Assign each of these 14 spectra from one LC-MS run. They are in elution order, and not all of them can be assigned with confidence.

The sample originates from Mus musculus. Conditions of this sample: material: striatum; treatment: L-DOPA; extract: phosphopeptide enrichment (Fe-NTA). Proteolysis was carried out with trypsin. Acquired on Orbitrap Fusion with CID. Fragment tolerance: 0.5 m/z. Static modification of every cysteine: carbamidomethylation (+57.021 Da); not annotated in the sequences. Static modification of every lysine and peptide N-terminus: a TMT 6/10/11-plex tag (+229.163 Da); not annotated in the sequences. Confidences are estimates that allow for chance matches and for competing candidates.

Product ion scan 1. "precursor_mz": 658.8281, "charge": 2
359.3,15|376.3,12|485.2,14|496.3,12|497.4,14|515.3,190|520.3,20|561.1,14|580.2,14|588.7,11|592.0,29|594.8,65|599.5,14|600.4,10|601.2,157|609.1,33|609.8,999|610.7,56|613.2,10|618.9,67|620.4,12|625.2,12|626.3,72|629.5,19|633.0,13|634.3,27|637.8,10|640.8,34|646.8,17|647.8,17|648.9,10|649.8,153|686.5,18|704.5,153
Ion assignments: 515.3 (b3-H3PO4), 609.8 (parent-H3PO4²⁺), 649.8 (parent-H2O²⁺), 704.5 (y5)
Rank 1: ESS(ph)PSGSK
Estimated confidence: 0.80
Next best: ES(ph)SPSGSK, 0.15
Localization is not certain.

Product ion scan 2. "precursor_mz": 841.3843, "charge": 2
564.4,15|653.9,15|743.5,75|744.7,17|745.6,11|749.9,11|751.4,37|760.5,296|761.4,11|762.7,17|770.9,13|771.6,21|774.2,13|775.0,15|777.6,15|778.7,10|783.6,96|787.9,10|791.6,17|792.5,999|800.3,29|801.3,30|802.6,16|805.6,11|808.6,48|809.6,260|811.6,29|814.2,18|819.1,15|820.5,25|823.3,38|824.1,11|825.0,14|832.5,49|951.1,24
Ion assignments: 751.4 (b4), 792.5 (parent-H3PO4²⁺), 820.5 (b5-H3PO4), 832.5 (parent-H2O²⁺)
Rank 1: RM(ox)SMS(ph)SISSGSAR
Estimated confidence: 0.25
Next best: RMSM(ox)S(ph)SISSGSAR, 0.25; RM(ox)SMSS(ph)ISSGSAR, 0.15; RM(ox)S(ph)MSSISSGSAR, 0.10
Localization is not certain.

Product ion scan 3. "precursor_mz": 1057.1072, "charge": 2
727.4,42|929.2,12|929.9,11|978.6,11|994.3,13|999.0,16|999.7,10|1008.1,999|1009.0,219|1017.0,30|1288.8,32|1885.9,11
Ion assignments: 727.4 (b3-H3PO4), 1008.1 (parent-H3PO4²⁺), 1288.8 (y7)
Rank 1: AKS(ph)PEKEEAK
Estimated confidence: 0.60

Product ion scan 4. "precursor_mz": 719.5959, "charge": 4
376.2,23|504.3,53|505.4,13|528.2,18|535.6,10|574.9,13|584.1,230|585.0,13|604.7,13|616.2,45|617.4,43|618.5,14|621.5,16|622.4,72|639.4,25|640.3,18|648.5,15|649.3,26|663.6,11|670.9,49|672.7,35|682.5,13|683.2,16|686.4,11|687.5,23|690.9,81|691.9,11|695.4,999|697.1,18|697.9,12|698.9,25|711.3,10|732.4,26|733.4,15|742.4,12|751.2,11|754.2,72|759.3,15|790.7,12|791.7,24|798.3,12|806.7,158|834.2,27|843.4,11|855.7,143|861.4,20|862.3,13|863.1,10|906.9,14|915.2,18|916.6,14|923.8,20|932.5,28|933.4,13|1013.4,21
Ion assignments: 376.2 (y1), 504.3 (y2), 505.4 (y2 M+1), 584.1 (y8²⁺), 695.4 (parent-H3PO4⁴⁺), 732.4 (y4), 733.4 (y4 M+1), 806.7 (y19³⁺ or b13-H3PO4²⁺), 855.7 (b13²⁺), 861.4 (y5), 862.3 (y5 M+1), 932.5 (y6), 933.4 (y6 M+1), 1013.4 (b7)
Rank 1: TQS(ph)SGQDGRPQEEPHAEDLQK
Estimated confidence: 0.45
Next best: TQSS(ph)GQDGRPQEEPHAEDLQK, 0.30; T(ph)QSSGQDGRPQEEPHAEDLQK, 0.25
Localization is not certain.

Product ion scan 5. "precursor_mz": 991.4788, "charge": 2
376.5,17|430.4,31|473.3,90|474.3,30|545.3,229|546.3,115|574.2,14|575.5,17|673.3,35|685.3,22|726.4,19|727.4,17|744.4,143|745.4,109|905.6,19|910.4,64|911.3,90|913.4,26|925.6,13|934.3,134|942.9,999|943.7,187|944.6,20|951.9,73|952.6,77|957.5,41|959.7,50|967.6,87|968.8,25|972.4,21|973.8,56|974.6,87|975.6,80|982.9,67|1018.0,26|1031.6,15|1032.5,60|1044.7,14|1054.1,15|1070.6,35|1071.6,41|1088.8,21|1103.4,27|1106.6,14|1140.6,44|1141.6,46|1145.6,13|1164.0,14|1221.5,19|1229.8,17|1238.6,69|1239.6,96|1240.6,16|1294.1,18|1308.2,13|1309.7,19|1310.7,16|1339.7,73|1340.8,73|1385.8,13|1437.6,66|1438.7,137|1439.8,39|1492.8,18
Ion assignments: 430.4 (b2), 473.3 (y2), 474.3 (y2 M+1), 545.3 (b3), 673.3 (b5), 685.3 (y4-H2O), 726.4 (b6-H2O), 744.4 (b6), 910.4 (b8-H3PO4), 942.9 (parent-H3PO4²⁺), 957.5 (y7-NH3), 974.6 (y7), 1140.6 (y9-H3PO4), 1141.6 (y8), 1238.6 (y9), 1339.7 (y12-H3PO4), 1340.8 (y12-H3PO4 M+1), 1437.6 (y12)
Rank 1: AEDGAAPS(ph)PSSETPK
Estimated confidence: 0.80
Next best: AEDGAAPSPSS(ph)ETPK, 0.05; AEDGAAPSPS(ph)SETPK, 0.05
Localization is not certain.

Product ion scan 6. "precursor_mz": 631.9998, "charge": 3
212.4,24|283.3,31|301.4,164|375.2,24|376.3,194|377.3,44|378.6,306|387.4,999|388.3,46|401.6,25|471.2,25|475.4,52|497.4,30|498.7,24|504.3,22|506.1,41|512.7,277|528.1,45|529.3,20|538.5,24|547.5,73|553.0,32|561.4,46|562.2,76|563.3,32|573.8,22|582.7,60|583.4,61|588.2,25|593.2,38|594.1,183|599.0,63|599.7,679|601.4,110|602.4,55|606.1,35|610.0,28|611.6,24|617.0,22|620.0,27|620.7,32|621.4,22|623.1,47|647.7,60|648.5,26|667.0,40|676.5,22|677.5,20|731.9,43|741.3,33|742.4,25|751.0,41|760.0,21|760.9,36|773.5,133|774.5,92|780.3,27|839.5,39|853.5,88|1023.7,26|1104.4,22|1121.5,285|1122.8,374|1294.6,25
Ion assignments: 376.3 (y1), 377.3 (y1 M+1), 387.4 (y5²⁺), 475.4 (y2), 497.4 (b8²⁺), 512.7 (b9-H3PO4²⁺), 599.7 (parent-H3PO4³⁺), 620.0 (y10-H3PO4²⁺), 667.0 (b11²⁺), 676.5 (y4), 760.0 (b13²⁺), 773.5 (y5), 839.5 (b6), 1121.5 (b9)
Rank 1: LGASNS(ph)PGQPNSVK
Estimated confidence: 0.95
PTMs: phosphorylation on S6
Cleavages seen: 7 of 13

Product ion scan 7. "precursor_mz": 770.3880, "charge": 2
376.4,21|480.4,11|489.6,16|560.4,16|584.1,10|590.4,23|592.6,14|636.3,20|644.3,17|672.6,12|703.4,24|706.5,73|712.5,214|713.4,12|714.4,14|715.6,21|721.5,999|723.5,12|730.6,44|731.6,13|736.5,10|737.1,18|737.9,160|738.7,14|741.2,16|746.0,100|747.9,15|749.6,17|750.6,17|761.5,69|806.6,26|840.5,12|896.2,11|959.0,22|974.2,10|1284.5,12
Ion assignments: 376.4 (y1), 590.4 (y3), 636.3 (b4-H3PO4), 706.5 (a4), 721.5 (parent-H3PO4²⁺), 723.5 (b5-H3PO4), 761.5 (parent-H2O²⁺), 806.6 (y5)
Rank 1: SYSS(ph)SETLK
Estimated confidence: 0.50
Next best: SYS(ph)SSETLK, 0.30; S(ph)YSSSETLK, 0.15
Localization is not certain.

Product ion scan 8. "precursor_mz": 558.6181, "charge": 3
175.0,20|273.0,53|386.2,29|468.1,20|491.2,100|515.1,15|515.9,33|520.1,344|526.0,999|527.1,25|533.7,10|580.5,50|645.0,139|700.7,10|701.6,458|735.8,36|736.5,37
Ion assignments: 175.0 (y2-H3PO4), 273.0 (y2), 386.2 (y3), 515.1 (y4), 515.9 (b5²⁺), 526.0 (parent-H3PO4³⁺), 580.5 (b6²⁺), 645.0 (b7²⁺), 701.6 (b8²⁺), 735.8 (b9-H2O²⁺)
Rank 1: LNKTDEEISS(ph)
Estimated confidence: 0.60
Next best: LNKTDEEIS(ph)S, 0.30
Localization is not certain.

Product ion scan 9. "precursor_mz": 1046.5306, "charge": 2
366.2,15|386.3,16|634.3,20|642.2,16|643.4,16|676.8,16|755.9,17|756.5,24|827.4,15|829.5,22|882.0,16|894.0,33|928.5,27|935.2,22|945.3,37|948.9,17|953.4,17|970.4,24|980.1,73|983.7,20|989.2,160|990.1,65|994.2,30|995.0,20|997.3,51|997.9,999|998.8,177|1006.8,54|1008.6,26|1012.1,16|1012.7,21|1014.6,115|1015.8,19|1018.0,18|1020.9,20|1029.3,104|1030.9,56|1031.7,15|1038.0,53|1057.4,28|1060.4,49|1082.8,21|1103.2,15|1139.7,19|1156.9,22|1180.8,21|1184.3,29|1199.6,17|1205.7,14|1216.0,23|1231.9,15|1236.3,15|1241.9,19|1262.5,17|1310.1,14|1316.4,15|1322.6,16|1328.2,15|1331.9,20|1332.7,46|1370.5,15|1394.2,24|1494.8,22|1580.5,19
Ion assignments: 643.4 (b5-H3PO4), 928.5 (a7), 997.9 (parent-H3PO4²⁺), 1057.4 (b8)
Rank 1: SLSGS(ph)TNTVSSEGVTK
Estimated confidence: 0.15
Next best: S(ph)LSGSTNTVSSEGVTK, 0.10; SLS(ph)GSTNTVSSEGVTK, 0.10; SLSGSTNT(ph)VSSEGVTK, 0.05
Localization is not certain.

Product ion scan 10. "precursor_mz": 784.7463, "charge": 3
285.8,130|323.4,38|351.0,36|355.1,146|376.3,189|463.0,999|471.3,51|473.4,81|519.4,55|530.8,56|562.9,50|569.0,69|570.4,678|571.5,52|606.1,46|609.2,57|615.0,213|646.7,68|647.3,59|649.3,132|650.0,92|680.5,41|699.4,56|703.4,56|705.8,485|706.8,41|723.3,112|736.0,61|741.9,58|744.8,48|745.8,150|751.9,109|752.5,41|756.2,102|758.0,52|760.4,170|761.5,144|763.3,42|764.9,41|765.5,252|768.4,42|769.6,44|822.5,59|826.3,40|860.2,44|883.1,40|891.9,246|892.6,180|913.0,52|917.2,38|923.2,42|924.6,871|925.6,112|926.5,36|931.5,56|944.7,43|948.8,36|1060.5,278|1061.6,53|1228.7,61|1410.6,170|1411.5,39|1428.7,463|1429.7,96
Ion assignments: 285.8 (y3²⁺), 376.3 (y1), 463.0 (y6²⁺), 471.3 (b3-H3PO4), 473.4 (y2), 519.4 (y7²⁺), 562.9 (y8²⁺), 570.4 (y3), 571.5 (y3 M+1), 615.0 (b10²⁺), 649.3 (b11-H2O²⁺ or b4-NH3), 699.4 (y4), 705.8 (b12-H2O²⁺), 883.1 (b15-H2O²⁺), 891.9 (b15²⁺), 892.6 (y15²⁺), 924.6 (y6), 925.6 (y6 M+1), 931.5 (b7), 1060.5 (b8), 1061.6 (b8 M+1), 1228.7 (b10), 1410.6 (b12-H2O), 1411.5 (b12-H2O M+1), 1428.7 (b12), 1429.7 (b12 M+1)
Rank 1: SAT(ph)PPPAEPASLPQEPPK
Estimated confidence: 0.85
Next best: S(ph)ATPPPAEPASLPQEPPK, 0.15
Localization is not certain.
PTMs: phosphorylation on T3
Cleavages seen: 10 of 17

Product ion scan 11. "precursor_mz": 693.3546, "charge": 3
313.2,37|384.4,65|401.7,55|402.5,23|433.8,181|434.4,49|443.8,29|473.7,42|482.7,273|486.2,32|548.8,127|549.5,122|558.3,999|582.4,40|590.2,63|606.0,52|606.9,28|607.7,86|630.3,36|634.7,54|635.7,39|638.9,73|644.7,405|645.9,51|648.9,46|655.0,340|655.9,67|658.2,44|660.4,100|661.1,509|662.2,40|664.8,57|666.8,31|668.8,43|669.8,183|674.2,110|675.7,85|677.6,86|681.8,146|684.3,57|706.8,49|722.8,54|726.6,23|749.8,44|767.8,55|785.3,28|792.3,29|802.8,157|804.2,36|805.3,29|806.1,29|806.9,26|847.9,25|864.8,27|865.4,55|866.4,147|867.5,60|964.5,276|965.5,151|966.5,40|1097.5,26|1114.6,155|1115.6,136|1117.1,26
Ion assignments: 548.8 (y11-H2O²⁺), 558.3 (y11²⁺), 607.7 (y12²⁺), 661.1 (parent-H3PO4³⁺), 674.2 (b12-H3PO4²⁺), 865.4 (b6), 866.4 (b7-H3PO4), 867.5 (b7-H3PO4 M+1), 964.5 (b7), 965.5 (b7 M+1), 1114.6 (y11), 1115.6 (y11 M+1)
Rank 1: S(ph)PSLGNVPNTPASTISAR
Estimated confidence: 0.70
Next best: SPS(ph)LGNVPNTPASTISAR, 0.20
Localization is not certain.

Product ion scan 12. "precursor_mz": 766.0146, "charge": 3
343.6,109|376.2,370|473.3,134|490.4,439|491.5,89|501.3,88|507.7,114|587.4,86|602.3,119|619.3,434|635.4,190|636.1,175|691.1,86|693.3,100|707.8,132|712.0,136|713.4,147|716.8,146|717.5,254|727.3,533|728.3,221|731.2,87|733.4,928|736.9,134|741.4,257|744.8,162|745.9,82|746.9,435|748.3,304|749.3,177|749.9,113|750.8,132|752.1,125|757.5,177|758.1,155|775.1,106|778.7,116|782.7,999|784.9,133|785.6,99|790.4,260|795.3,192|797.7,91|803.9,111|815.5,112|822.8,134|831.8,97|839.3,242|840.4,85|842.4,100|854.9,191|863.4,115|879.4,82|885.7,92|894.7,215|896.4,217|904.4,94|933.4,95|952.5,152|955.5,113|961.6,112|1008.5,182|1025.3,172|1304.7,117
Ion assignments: 376.2 (y1), 473.3 (y2-NH3), 490.4 (y2), 491.5 (y2 M+1), 602.3 (y3-NH3), 619.3 (y3), 635.4 (b3), 733.4 (parent-H3PO4³⁺), 748.3 (y4), 749.3 (y4 M+1), 758.1 (y10²⁺), 775.1 (b10²⁺), 782.7 (y11-H3PO4²⁺ or b4), 790.4 (b11-H3PO4²⁺), 839.3 (b11²⁺), 854.9 (b12-H3PO4²⁺), 879.4 (b5), 1008.5 (b6), 1304.7 (b8)
Rank 1: IYEFPET(ph)DDEEENK
Estimated confidence: 0.99
PTMs: phosphorylation on T7
Cleavages seen: 9 of 13

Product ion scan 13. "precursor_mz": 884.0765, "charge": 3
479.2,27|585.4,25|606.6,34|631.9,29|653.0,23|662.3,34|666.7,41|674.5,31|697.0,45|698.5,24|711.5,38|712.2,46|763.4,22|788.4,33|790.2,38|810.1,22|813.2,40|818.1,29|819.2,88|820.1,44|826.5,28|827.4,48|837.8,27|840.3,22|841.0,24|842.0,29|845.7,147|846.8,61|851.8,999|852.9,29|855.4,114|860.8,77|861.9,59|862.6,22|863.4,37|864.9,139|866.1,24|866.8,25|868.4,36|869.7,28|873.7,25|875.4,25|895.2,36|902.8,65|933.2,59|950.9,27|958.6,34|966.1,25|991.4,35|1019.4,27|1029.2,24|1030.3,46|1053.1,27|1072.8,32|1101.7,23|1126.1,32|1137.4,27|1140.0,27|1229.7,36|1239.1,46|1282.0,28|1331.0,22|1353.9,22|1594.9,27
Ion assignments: 674.5 (y5), 788.4 (y6), 819.2 (y14²⁺), 826.5 (b14-H3PO4²⁺), 851.8 (parent-H3PO4³⁺), 875.4 (b14²⁺), 958.6 (y8), 1594.9 (b13-H3PO4)
Rank 1: LYSSMSDT(ph)NLAEAGLNYHAQR
Estimated confidence: 0.35
Next best: LYSSMS(ph)DTNLAEAGLNYHAQR, 0.20; LYSS(ph)MSDTNLAEAGLNYHAQR, 0.15; LYS(ph)SMSDTNLAEAGLNYHAQR, 0.15
Localization is not certain.

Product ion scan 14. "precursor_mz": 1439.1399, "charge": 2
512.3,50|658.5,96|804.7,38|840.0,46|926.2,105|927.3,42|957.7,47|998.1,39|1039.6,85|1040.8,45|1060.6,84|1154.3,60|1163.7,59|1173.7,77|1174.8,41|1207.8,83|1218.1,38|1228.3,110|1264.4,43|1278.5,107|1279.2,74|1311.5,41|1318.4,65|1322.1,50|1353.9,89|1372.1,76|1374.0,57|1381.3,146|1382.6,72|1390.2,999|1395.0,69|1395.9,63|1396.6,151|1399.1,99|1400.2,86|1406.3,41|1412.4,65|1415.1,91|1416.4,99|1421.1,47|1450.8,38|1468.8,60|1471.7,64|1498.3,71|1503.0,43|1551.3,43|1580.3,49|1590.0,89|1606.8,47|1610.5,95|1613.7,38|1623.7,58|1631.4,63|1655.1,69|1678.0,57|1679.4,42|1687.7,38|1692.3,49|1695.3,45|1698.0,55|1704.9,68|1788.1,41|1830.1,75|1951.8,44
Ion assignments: 658.5 (b4), 957.7 (b7), 1207.8 (y21-H2O²⁺), 1390.2 (parent-H3PO4²⁺), 1590.0 (b13), 1606.8 (y14-H3PO4), 1687.7 (y14-NH3), 1704.9 (b14), 1951.8 (y17-H3PO4)
Rank 1: SEVIAVEESGPVYDS(ph)EDELEESR
Estimated confidence: 0.80
Next best: SEVIAVEESGPVYDSEDELEES(ph)R, 0.10
Localization is not certain.